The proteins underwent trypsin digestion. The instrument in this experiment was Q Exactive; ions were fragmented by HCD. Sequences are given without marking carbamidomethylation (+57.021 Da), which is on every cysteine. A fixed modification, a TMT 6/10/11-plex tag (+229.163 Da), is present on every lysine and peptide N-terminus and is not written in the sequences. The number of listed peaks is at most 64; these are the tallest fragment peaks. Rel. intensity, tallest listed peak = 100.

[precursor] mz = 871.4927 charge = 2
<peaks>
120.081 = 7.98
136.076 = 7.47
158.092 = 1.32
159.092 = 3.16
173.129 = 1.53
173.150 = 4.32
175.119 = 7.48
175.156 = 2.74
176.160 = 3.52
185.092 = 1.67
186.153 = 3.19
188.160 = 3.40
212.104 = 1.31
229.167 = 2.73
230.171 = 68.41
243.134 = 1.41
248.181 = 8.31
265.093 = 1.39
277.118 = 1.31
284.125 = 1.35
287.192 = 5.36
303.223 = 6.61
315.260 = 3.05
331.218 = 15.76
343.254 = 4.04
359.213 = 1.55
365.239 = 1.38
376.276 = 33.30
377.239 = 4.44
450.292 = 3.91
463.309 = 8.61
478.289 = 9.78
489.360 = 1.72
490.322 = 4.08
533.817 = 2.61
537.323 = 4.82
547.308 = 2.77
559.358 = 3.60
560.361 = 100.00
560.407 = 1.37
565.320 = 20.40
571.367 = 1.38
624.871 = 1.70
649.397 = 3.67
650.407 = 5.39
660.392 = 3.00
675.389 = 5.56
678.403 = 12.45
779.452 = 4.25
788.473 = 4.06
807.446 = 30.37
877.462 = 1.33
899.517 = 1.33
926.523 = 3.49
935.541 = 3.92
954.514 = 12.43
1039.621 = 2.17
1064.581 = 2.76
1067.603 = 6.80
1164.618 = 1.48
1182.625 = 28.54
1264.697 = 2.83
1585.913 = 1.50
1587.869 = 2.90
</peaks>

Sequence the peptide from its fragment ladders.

The neutral mass calculated from the precursor m/z 871.4927 and charge 2+ is 1740.971 Da.

Reading the y ions from the C-terminus, with water plus a proton (19.018) as the start:
y1 376.276: +357.258 = K(+229.16)
y2 463.309: +87.033 = S
y3 560.361: +97.052 = P
y4 675.389: +115.028 = D
y5 788.473: +113.084 = L/I
y6 935.541: +147.068 = F
y7 1064.581: +129.040 = E
y9 1264.697: +200.116 = possibly L/I + S, or T + V (order not shown)
The last y ion falls 477.28 short of MH+, which corresponds to possibly F + T, after taking off the terminal +229.16 (order not shown)

b series (read from the N-terminus; start 1.007, a proton):
b1 331.218: +330.211 = T with the terminal +229.16
b2 478.289: +147.071 = F
b3 565.320: +87.031 = S
b4 678.403: +113.083 = L/I
b5 807.446: +129.043 = E
b6 954.514: +147.068 = F
b7 1067.603: +113.089 = L/I
b8 1182.625: +115.022 = D
(MH+ - H2O) less the final b ion: 541.34 = a stretch that the mass alone does not identify

For the matched peptide, TFSLEFLDPSK, the calculated mass is 1740.970 Da. Note that the steps do not separate L from I.

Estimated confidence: secure
Peak assignments: y(1) 376.276, y(2) 463.309, y(3) 560.361, y(4) 675.389, y(5) 788.473, y(6) 935.541, y(7) 1064.581, y(9) 1264.697, b(1) 331.218, b(2) 478.289, b(3) 565.320, b(4) 678.403, b(5) 807.446, b(6) 954.514, b(7) 1067.603, b(8) 1182.625, b(3)-H2O 547.308, b(4)-H2O 660.392, b(8)-H2O 1164.618, a(1) 303.223, a(2) 450.292, a(3) 537.323, a(4) 650.407, a(5) 779.452, a(6) 926.523, int PS 185.092, int LE 243.134, int EF 277.118, imm(F) 120.081, tag ion 230.171